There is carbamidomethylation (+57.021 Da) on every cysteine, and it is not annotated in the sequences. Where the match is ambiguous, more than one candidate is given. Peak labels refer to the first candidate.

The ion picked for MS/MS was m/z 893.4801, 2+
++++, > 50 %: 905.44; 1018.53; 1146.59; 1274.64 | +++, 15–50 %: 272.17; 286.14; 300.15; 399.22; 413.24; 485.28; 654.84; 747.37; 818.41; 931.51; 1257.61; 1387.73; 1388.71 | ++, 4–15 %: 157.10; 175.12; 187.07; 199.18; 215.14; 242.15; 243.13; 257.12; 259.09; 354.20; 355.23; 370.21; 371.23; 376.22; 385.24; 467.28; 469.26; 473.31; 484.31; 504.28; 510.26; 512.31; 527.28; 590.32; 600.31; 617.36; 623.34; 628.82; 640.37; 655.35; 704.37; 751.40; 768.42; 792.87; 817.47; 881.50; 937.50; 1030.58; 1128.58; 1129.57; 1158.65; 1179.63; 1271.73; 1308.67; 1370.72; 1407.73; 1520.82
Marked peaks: 175.12 y1 +R | 272.17 y2 +P | 485.28 y4 +NV | 600.31 y5 +D | 747.37 y6 +F | 818.41 y7 +A | 905.44 y8 +S | 1018.53 y9 +I | 1146.59 y10 +Q | 1274.64 y11 +Q | 1387.73 y12 +L | 157.10 b2 +VG | 286.14 b3 +E | 399.22 b4 +L | 512.31 b5 +L | 640.37 b6 +Q | 768.42 b7 +Q | 881.50 b8 +I | 1128.58 y10-H2O | 1129.57 y10-NH3 | 1257.61 y11-NH3 | 628.82 y11-H2O++ | 623.34 b6-NH3 | 751.40 b7-NH3 | 484.31 a5 | 187.07 internal GE | 242.15 internal LQ | 243.13 internal EL | 257.12 internal QQ | 300.15 internal GEL | 355.23 internal LLQ | 370.21 internal LQQ | 413.24 internal GELL
Interpretation: VGELLQQISAFDNVPR 90%
PTMs: none
Theoretical neutral mass: 1784.9421 Da
Intensity explained: 74%
Bonds covered: 13 of 15
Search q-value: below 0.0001
Measured neutral mass: 1784.946 Da
Order not fixed by the main ion series: V1-G2, N13-V14
Probably co-isolated: LTPRPTAAELEEVLQVNSLIQTQK, charge 3, m/z 893.49; its peaks: 215.14 b2 | 376.22 y3 | 504.28 y4 | 617.36 y5 | 817.47 y7 | 931.51 y8 | 1030.58 y9 | 1158.65 y10 | 1179.63 b11 | 1271.73 y11 | 1308.67 b12 | 1520.82 b14

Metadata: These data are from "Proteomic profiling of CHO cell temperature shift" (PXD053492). The sample derives from Cricetulus griseus. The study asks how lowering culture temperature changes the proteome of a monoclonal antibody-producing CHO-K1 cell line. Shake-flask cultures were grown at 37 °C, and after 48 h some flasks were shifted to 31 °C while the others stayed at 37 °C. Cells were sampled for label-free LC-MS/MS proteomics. Sample details: strain: CHO-K1 (monoclonal antibody producing); material: cells; medium: SFM-II; treatment: temperature shift to 31 °C. Proteolytic enzyme: trypsin. Instrument and fragmentation method: Orbitrap Eclipse, HCD.